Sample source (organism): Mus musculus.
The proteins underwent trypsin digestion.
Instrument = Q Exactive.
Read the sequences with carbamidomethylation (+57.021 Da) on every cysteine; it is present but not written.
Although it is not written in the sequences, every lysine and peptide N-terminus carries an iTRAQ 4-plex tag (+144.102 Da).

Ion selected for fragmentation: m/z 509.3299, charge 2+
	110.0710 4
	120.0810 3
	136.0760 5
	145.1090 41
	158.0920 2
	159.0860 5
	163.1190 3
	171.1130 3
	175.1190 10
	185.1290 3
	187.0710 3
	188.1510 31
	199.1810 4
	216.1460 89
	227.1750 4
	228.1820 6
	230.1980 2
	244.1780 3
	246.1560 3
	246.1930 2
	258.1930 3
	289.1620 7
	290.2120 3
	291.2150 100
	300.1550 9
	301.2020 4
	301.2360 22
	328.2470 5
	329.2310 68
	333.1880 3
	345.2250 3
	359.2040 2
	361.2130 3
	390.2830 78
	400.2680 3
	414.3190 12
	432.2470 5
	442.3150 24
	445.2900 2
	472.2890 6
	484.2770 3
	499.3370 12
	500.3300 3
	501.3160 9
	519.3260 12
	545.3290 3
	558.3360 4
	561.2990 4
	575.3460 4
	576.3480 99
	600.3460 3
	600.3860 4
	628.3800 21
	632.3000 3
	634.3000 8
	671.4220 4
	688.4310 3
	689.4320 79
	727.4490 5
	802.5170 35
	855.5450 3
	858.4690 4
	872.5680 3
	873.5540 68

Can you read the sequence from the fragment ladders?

The 2+ precursor ion, m/z 509.3299, has neutral mass 1016.645 Da.

For the y series, read from the C-terminus and start from water plus a proton (19.018):
y1 291.2150: +272.1972 = K(+144.10)
y2 390.2830: +99.0680 = V
y3 519.3260: +129.0430 = E
y4 576.3480: +57.0220 = G
y5 689.4320: +113.0840 = L/I
y6 802.5170: +113.0850 = L/I
Step from the last y ion to MH+: 215.14 = A with the terminal +144.10

For the b series, read from the N-terminus and start from a proton (1.007):
b1 216.1460: +215.1387 = A with the terminal +144.10
b2 329.2310: +113.0850 = L/I
b3 442.3150: +113.0840 = L/I
b4 499.3370: +57.0220 = G
b5 628.3800: +129.0430 = E
b6 727.4490: +99.0690 = V
From the final b ion to the whole peptide (MH+ minus water): 272.19 = K(+144.10)

Result: AILGEVK, 1016.647 Da (calculated). Caveat: nothing in these steps tells L from I.

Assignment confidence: confident
Annotation: y_1 291.22; y_2 390.28; y_3 519.33; y_4 576.35; y_5 689.43; y_6 802.52; b_1 216.15; b_2 329.23; b_3 442.32; b_4 499.34; b_5 628.38; b_6 727.45; y_3-18 501.32; y_4-18 558.34; y_5-18 671.42; a_1 188.15; a_2 301.24; a_3 414.32; a_5 600.39; parent-18^2+ 500.33; internal LG 171.11; internal GE 187.07; internal IL-28 199.18; internal IL 227.18; internal LGE 300.16; tag ion 145.11